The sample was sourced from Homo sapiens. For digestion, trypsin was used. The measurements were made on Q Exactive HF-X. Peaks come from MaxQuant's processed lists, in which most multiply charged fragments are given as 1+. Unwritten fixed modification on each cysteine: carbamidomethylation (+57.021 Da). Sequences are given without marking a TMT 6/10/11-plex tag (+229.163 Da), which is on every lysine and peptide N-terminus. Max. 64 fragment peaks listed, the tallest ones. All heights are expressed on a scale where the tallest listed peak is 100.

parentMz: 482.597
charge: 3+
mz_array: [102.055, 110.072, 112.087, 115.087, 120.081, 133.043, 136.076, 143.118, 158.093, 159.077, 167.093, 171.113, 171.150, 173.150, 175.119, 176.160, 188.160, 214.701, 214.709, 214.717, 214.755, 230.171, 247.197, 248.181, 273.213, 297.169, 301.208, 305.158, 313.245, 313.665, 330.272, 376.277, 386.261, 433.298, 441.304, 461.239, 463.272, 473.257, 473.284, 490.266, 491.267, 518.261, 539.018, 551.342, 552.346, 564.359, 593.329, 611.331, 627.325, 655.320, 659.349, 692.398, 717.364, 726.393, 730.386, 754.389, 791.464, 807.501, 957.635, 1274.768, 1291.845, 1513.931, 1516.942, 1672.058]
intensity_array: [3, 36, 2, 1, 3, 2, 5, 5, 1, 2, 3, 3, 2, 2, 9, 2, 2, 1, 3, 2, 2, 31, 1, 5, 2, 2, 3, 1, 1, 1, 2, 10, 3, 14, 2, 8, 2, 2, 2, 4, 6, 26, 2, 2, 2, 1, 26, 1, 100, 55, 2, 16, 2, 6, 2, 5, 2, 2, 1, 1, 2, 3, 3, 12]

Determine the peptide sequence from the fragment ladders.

Since the precursor at m/z 482.597 has charge 3+, its neutral mass is 1444.769 Da.

Here is the y series, read from the C-terminus and starting from water plus a proton (19.018):
y1 376.277: +357.259 = K(+229.16)
y2 433.298: +57.021 = G
y3 593.329: +160.031 = C(+57.02)
y4 692.398: +99.069 = V
y5 791.464: +99.066 = V
Last y ion to MH+: 654.31 = a gap of unknown composition

Take a proton (1.007) as the start and read the b series from the N-terminus:
b1 301.208: +300.201 = A with the terminal +229.16
b2 461.239: +160.031 = C(+57.02)
b3 518.261: +57.022 = G
b4 655.320: +137.059 = H
b5 754.389: +99.069 = V

The match is the peptide ACGHVVCGK. Its calculated mass is 1444.768 Da.

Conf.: 99%
Peak annotations:
immonium H: 110.072
immonium C(cam): 133.043
cleaved tag: 230.171
a1: 273.213
y3++: 297.169
b1: 301.208
y1: 376.277
y2: 433.298
b2: 461.239
a3: 490.266
b3: 518.261
y3: 593.329
a4: 627.325
b4: 655.320
y4: 692.398
a5: 726.393
b5: 754.389
y5: 791.464